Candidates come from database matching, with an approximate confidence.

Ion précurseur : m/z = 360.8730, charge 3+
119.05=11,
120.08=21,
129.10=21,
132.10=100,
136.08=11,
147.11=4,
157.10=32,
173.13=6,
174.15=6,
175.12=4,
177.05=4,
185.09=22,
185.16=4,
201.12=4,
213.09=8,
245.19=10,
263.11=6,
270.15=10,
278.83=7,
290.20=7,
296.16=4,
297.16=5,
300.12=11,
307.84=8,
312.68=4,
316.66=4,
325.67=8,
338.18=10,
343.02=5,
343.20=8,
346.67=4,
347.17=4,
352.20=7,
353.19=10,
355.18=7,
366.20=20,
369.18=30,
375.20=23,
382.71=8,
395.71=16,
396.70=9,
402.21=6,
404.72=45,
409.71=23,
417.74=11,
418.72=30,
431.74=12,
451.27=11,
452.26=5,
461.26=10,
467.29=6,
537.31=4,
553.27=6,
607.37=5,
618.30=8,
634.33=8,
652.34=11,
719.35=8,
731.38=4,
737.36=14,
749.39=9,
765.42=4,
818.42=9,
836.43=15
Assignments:
m/z 132.10: y1+ +L
m/z 245.19: y2+ +I
m/z 185.09: b2+ +SP
m/z 300.12: b3+ +D
m/z 737.36: b7+
m/z 369.18: b7++
m/z 836.43: b8+ +V
m/z 418.72: b8++
m/z 618.30: b6-H2O+
m/z 719.35: b7-H2O+
m/z 818.42: b8-H2O+
m/z 409.71: b8-H2O++
m/z 157.10: a2+
m/z 173.13: int. TV-CO
m/z 201.12: int. TV
m/z 213.09: int. PD
m/z 338.18: int. HTV
m/z 451.27: int. HTVI
Sequences that fit:
#1 SPDAKHTVIL - 99%
Modifications: none
Elemental formula: C48H81N13O15
Calculated monoisotopic mass: 1079.5975 Da
Precursor error: -0.3 ppm
Bonds covered: 5 of 9
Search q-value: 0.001
Protein match: Beta-1-syntrophin (SNTB1, Q13884)
Neutral mass: 1079.597 Da
Residues the ladder does not order: S1-P2, A4-T7

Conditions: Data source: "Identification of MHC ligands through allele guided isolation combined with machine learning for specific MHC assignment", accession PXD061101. Biological source: Homo sapiens. Experimental condition: strain: LP-1; material: cell line MHC class I immunopeptides; extract: sequential acetonitrile elution (mix). The peptides were analyzed without enzymatic digestion. The spectra come from Q Exactive, and fragmentation was by HCD.